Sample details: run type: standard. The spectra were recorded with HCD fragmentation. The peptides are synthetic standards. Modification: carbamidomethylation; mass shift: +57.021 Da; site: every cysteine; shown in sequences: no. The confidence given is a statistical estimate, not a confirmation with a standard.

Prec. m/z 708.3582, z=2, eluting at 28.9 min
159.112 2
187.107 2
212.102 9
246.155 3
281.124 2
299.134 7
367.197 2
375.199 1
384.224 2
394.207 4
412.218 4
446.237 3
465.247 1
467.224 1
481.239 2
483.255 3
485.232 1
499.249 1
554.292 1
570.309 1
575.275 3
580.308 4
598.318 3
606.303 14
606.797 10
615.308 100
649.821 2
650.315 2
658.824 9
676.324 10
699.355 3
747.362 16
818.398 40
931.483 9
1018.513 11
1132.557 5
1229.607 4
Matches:
1. VSPNSIAATEAEAR (99%)
Modified residues: none; Theoretical neutral mass: 1414.7052 Da; Explained intensity: 96%; Cleavages seen: 12 of 13; Measured neutral mass: 1414.702 Da; Order not fixed by the main ion series: A13-R14
Fragment assignments: 159.112 a2, 187.107 b2, 212.102 PN internal, 246.155 y2, 281.124 SPN-18 internal, 299.134 SPN internal, 375.199 y3, 412.218 PNSI internal, 446.237 y4, 467.224 b5-18, 483.255 PNSIA internal, 485.232 b5, 554.292 PNSIAA internal, 575.275 y5, 580.308 b6-18, 598.318 b6, 606.303 y12-18^2, 606.797 y12-17^2, 615.308 y12^2, 649.821 y13-18^2, 650.315 y13-17^2, 658.824 y13^2, 676.324 y6, 699.355 p-18^2, 747.362 y7, 818.398 y8, 931.483 y9, 1018.513 y10, 1132.557 y11, 1229.607 y12